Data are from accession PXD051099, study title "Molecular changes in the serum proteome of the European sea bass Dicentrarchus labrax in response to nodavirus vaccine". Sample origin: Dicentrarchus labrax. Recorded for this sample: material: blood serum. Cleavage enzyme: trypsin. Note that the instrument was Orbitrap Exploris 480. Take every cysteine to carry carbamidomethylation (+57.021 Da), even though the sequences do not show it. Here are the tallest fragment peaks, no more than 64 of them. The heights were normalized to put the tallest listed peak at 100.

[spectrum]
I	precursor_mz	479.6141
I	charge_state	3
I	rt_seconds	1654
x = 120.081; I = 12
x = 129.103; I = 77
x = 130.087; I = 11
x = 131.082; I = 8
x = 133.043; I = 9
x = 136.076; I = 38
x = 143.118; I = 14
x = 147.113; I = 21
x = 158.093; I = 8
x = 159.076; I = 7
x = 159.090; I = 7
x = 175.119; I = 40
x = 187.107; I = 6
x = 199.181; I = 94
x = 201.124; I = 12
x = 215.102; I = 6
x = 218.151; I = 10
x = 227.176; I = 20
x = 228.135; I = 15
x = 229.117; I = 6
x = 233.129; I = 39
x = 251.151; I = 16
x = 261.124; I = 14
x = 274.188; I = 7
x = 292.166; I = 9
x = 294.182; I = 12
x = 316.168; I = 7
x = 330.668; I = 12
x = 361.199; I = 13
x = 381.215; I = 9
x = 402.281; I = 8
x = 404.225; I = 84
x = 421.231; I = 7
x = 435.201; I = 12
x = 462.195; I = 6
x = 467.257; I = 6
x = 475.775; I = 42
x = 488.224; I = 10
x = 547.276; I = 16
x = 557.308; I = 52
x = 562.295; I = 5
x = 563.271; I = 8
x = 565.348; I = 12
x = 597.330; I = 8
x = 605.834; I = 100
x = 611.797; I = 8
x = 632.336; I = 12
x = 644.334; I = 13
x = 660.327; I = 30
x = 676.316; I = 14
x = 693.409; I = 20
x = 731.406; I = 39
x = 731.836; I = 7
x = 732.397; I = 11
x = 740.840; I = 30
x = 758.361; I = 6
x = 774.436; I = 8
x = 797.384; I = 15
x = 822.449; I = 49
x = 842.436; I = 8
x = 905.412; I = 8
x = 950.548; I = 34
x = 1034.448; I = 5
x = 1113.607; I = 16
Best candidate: LLPYKEQYKVR
Match probability: 0.99
Competing matches: none in contention
Chemical formula: C68H109N17O17; Calculated monoisotopic mass: 1435.8187 Da; Mass error: +1.2 ppm; Intensity explained: 54%; Backbone bonds with an ion: 9 of 10; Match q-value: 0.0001; Protein: Complement component 6, duplicate 2 (LOC127370008, A0A8C4NZE6); Location: 814-824; Precursor neutral mass: 1435.820 Da; Residues the ladder does not order: none
Peak labels: [(175.119, "y1"), (274.188, "y2"), (402.281, "y3"), (565.348, "y4"), (693.409, "y5"), (822.449, "y6"), (950.548, "y7"), (475.775, "y7^2"), (1113.607, "y8"), (557.308, "y8^2"), (605.834, "y9^2"), (404.225, "y9^3"), (227.176, "b2"), (158.093, "y1-17"), (199.181, "a2"), (233.129, "int PY-28"), (261.124, "int PY"), (292.166, "int YK"), (136.076, "Imm-Y")]